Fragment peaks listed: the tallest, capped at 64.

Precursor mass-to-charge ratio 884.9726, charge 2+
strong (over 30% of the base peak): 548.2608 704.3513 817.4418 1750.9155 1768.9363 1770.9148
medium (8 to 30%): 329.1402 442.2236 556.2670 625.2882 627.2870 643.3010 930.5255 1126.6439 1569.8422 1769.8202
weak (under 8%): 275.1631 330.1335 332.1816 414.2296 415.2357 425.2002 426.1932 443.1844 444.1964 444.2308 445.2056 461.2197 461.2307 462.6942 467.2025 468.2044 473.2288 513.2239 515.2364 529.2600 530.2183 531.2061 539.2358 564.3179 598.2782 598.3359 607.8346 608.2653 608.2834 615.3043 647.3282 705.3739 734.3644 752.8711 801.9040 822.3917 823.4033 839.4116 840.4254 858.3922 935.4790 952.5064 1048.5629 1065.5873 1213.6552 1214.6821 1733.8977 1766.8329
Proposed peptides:
1. AQELNSPVILGVSEGAGK (prob. 99%)
Elemental formula: C76H129N21O27; Precursor error: -3.4 ppm; Termini: one end was not made by the enzyme; Residues the ladder does not order: A1-Q2, P7-V8, E14-K18
Fragment annotation:
m/z 461.2307: y5
m/z 548.2608: y6
m/z 647.3282: y7
m/z 704.3513: y8
m/z 817.4418: y9
m/z 930.5255: y10
m/z 1126.6439: y12
m/z 1213.6552: y13
m/z 1569.8422: y16
m/z 329.1402: b3
m/z 442.2236: b4
m/z 556.2670: b5
m/z 643.3010: b6
m/z 839.4116: b8
m/z 952.5064: b9
m/z 1065.5873: b10
m/z 444.1964: y5-NH3
m/z 598.3359: y13-H2O 2+
m/z 425.2002: b4-NH3
m/z 539.2358: b5-NH3
m/z 625.2882: b6-H2O
m/z 822.3917: b8-NH3
m/z 935.4790: b9-NH3
m/z 1048.5629: b10-NH3
m/z 414.2296: a4
m/z 615.3043: a6
m/z 1768.9363: prec

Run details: Protein cleavage by trypsin.